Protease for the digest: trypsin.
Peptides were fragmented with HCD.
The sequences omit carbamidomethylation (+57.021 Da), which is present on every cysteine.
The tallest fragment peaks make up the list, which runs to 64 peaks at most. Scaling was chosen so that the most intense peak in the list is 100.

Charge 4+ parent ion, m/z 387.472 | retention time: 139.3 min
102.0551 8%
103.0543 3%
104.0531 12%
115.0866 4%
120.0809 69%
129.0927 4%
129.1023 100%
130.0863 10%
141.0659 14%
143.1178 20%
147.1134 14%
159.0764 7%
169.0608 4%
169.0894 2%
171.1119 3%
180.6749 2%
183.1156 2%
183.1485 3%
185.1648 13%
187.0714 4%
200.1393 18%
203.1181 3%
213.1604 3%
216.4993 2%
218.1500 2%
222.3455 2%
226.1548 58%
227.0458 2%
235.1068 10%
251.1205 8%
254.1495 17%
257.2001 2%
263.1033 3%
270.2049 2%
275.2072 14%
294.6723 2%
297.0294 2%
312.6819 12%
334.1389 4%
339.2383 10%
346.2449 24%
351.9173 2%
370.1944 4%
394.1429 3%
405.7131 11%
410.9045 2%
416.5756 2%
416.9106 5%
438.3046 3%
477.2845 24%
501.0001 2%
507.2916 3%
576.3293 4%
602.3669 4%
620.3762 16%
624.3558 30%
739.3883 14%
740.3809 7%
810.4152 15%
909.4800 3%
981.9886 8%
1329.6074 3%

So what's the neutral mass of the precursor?
1545.859 Da [(m/z − 1.00728) × 4].

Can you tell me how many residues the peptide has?
Peptide length = 14 residues.

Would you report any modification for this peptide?
No, nothing to report.

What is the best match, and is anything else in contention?
EGIPKLVADFMAKK (prob. 99%)

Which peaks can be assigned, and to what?
147.1134: y1; 275.2072: y2; 346.2449: y3; 477.2845: y4; 624.3558: y5; 312.6819: y5^2+; 739.3883: y6; 370.1944: y6^2+; 810.4152: y7; 405.7131: y7^2+; 909.4800: y8; 416.5756: y11^3+; 187.0714: b2; 129.1023: y1-H2O; 130.0863: y1-NH3; 169.0608: b2-H2O; 507.2916: b5-H2O; 254.1495: b5-H2O^2+; 620.3762: b6-H2O; 102.0551: a1; 159.0764: a2; 143.1178: int(GI-CO); 171.1119: int(GI); 185.1648: int(LV-CO); 200.1393: int(AK); 213.1604: int(LV); 226.1548: int(PK); 235.1068: int(DF-CO); 263.1033: int(DF); 334.1389: int(ADF); 339.2383: int(IPK); 394.1429: int(DFM); 438.3046: int(PKLV); 104.0531: imm. M; 120.0809: imm. F

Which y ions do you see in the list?
y1, y2, y3, y4, y5, y6, y7, y8 and y11.

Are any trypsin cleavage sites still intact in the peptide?
Number missed: 2, directly after K5 and K13.

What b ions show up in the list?
b2.

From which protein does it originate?
All-trans-retinol dehydrogenase [NAD(+)] ADH1B (ADH1B, P00325), residues 327 to 340.